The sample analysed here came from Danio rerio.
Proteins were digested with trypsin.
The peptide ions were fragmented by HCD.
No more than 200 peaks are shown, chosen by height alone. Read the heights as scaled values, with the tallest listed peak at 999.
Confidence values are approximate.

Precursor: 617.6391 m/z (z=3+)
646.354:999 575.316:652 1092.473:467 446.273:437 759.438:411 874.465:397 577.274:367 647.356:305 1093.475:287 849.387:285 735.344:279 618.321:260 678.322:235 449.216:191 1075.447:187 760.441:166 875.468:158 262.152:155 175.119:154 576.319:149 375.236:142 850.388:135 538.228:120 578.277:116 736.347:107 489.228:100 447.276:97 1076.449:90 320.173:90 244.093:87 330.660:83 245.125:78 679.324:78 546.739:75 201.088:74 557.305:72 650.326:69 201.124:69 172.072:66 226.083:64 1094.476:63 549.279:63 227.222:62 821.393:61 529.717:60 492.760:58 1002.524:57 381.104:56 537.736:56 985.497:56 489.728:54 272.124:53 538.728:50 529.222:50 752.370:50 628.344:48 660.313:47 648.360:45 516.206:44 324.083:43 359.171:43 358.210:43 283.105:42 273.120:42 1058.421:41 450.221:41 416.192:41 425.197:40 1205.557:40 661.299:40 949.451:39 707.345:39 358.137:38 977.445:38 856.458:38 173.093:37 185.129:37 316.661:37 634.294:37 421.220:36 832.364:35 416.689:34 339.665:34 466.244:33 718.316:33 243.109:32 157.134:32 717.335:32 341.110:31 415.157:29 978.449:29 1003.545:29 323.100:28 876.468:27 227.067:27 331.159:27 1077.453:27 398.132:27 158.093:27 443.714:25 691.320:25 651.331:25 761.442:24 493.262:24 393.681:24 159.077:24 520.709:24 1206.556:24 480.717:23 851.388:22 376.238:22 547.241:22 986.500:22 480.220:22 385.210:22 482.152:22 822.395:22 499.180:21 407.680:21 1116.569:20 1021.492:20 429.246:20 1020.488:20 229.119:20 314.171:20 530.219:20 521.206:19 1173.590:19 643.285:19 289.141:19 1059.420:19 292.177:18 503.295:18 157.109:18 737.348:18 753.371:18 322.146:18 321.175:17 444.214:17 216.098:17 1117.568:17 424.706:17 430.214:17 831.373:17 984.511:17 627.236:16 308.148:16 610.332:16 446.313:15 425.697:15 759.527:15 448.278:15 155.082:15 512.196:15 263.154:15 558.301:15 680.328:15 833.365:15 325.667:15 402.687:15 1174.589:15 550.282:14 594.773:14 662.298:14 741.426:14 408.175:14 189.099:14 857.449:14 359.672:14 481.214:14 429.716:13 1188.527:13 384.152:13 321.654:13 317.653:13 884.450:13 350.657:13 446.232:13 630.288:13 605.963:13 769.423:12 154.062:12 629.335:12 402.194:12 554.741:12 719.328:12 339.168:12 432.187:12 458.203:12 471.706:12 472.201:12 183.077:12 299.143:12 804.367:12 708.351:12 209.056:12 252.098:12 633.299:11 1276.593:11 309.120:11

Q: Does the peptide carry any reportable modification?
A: Modifications to report: none.

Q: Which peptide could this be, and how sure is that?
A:
* RYEQTGNQDLAEALSR [99%]

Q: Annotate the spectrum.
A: y6 = 646.354, y5 = 575.316, b9 = 1092.473, y4 = 446.273, y7 = 759.438, y8 = 874.465, b4 = 577.274, y6 M+1 = 647.356, b9 M+1 = 1093.475, b7 = 849.387, b6 = 735.344, b5 = 678.322, b3 = 449.216, b9-NH3 = 1075.447, y7 M+1 = 760.441, y8 M+1 = 875.468, y2 = 262.152, y1 = 175.119, y5 M+1 = 576.319, y3 = 375.236, b7 M+1 = 850.388, b9-NH3 2+ = 538.228, b4 M+1 = 578.277, b6 M+1 = 736.347, b8 2+ = 489.228, y4 M+1 = 447.276, b9-NH3 M+1 = 1076.449, b2 = 320.173, int. QD = 244.093, b5-H2O 2+ = 330.660, y2-NH3 = 245.125, b5 M+1 = 679.324, b9 2+ = 546.739, int. AE = 201.088, y5-H2O = 557.305, a5 = 650.326, int. LS = 201.124, int. GN = 172.072, b9 M+2 = 1094.476, a4 = 549.279, a7 = 821.393, y9-H2O 2+ = 492.760, y9 = 1002.524, b9-H2O 2+ = 537.736, y9-NH3 = 985.497, b8 2+ M+1 = 489.728, int. AEA = 272.124, b9-NH3 2+ M+1 = 538.728, y6-H2O = 628.344, b5-H2O = 660.313, y6 M+2 = 648.360, b6-H2O 2+ = 359.171, y3-NH3 = 358.210, int. TGN = 273.120, b3 M+1 = 450.221, b7-H2O 2+ = 416.192, b7 2+ = 425.197, b10 = 1205.557, b5-NH3 = 661.299, a8 = 949.451, a6 = 707.345, int. NQD = 358.137, b8 = 977.445, y8-H2O = 856.458, int. AE-CO = 173.093, int. LA = 185.129, a3 = 421.220, b7-NH3 = 832.364, b5 2+ = 339.665, b6-NH3 = 718.316, int. NQ = 243.109, int. LA-CO = 157.134, b6-H2O = 717.335, int. GNQD = 415.157, b8 M+1 = 978.449, y8 M+2 = 876.468, b5-H2O 2+ M+1 = 331.159, b9-NH3 M+2 = 1077.453, y1-NH3 = 158.093, a5 M+1 = 651.331, y7 M+2 = 761.442, y9-H2O 2+ M+1 = 493.262, int. TG = 159.077, b10 M+1 = 1206.556, b8-NH3 2+ = 480.717, b7 M+2 = 851.388, y3 M+1 = 376.238, b9 2+ M+1 = 547.241, y9-NH3 M+1 = 986.500, b8-H2O 2+ = 480.220, int. LAEA = 385.210, a7 M+1 = 822.395, y10 = 1116.569, y4-NH3 = 429.246, int. DL = 229.119, int. LAE = 314.171, y11 = 1173.590, b4 2+ = 289.141, a2 = 292.177, y1-H2O = 157.109, b6 M+2 = 737.348, b2 M+1 = 321.175, int. QD-CO = 216.098, y10 M+1 = 1117.568, b7-H2O = 831.373, y9-H2O = 984.511, b7 2+ M+1 = 425.697, y4 M+2 = 448.278, y2 M+1 = 263.154, b5 M+2 = 680.328, b7-NH3 M+1 = 833.365, y11 M+1 = 1174.589, a4 M+1 = 550.282, b10-NH3 2+ = 594.773, b5-NH3 M+1 = 662.298, y7-H2O = 741.426, b6-H2O 2+ M+1 = 359.672, b10-NH3 = 1188.527, b11-NH3 2+ = 630.288, b3-NH3 = 432.187, int. AE-H2O = 183.077, a6 M+1 = 708.351, b11 = 1276.593

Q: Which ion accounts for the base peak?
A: The m/z 646.354 peak is y6, meaning the last 6 residues (AEALSR), charge 1+.

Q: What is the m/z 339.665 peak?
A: The ion at m/z 339.665 is b5 2+, corresponding to the first 5 residues (RYEQT), charge 2+.